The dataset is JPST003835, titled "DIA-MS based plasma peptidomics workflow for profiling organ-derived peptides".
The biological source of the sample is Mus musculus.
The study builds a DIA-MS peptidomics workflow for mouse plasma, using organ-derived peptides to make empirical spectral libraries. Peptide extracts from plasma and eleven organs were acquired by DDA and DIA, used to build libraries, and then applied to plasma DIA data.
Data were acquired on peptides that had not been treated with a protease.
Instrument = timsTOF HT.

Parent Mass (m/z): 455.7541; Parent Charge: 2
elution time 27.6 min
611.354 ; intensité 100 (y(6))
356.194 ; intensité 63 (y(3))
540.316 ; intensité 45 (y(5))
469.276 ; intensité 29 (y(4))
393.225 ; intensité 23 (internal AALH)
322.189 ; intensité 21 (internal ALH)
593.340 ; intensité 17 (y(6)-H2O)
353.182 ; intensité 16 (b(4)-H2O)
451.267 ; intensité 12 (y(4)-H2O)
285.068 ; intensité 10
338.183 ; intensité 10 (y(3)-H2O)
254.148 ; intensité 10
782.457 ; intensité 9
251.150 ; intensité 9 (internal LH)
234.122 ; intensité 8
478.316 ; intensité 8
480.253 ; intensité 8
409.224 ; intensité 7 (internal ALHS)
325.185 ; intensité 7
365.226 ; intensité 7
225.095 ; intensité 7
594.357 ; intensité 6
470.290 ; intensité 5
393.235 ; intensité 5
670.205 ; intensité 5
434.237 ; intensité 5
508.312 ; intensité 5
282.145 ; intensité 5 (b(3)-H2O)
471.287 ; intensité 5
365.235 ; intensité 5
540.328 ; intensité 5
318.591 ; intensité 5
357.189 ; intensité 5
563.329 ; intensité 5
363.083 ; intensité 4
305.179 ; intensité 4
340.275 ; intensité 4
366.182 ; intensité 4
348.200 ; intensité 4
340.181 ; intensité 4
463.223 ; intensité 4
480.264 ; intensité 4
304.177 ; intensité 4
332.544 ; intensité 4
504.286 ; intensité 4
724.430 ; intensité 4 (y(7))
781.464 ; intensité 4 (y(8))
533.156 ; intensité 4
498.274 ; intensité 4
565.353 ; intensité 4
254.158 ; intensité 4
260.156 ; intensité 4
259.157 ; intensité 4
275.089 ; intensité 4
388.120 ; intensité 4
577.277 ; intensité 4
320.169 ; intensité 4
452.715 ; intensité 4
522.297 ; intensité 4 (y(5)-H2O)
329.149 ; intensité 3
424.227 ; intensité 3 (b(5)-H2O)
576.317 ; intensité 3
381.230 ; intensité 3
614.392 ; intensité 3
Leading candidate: EGLAALHSL (prob. 99%)
Modified residues: none
Theoretical neutral mass: 909.4920 Da
Precursor mass error: +1.8 ppm
Matched intensity: 61%
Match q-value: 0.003
Protein: MMS19 nucleotide excision repair protein homolog (Mms19, Q9D071)
Position in protein: 321-329
Stretches of unproven order: H7-L9